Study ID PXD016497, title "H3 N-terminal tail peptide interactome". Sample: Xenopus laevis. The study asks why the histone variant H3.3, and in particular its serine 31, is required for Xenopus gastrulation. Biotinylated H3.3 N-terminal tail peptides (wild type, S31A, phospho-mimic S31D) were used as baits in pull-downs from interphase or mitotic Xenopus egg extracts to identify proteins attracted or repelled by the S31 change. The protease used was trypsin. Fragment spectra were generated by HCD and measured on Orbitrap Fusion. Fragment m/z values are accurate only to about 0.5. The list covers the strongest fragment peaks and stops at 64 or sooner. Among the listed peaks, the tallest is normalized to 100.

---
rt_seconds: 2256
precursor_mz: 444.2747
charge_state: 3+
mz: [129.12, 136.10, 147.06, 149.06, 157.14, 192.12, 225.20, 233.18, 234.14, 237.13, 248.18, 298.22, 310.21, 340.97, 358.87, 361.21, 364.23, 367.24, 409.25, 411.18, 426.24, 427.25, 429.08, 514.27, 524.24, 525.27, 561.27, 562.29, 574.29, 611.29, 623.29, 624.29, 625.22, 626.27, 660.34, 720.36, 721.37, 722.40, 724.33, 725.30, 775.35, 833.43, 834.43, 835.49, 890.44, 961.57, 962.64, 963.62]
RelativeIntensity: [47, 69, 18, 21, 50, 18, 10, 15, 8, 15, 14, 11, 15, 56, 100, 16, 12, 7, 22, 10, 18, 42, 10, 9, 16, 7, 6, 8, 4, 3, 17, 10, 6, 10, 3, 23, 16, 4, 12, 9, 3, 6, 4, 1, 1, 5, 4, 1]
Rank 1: AIGQKLPVTLYK
Conf.: near certain, 99%
Elemental formula: C63H107N15O16 | Intensity explained: 39% | Neutral mass: 1329.802 Da | Residues the ladder does not order: A1-I2, T9-L10
Fragment annotation: 147.06 [y1]; 310.21 [y2]; 524.24 [y4]; 623.29 [y5]; 720.36 [y6]; 361.21 [y6++]; 833.43 [y7]; 961.57 [y8]; 364.23 [y9+++]; 574.29 [y10++]; 611.29 [b6]; 129.12 [y1-H2O]; 157.14 [a2]; 136.10 [immonium Y]; 525.27 [y4 isotope]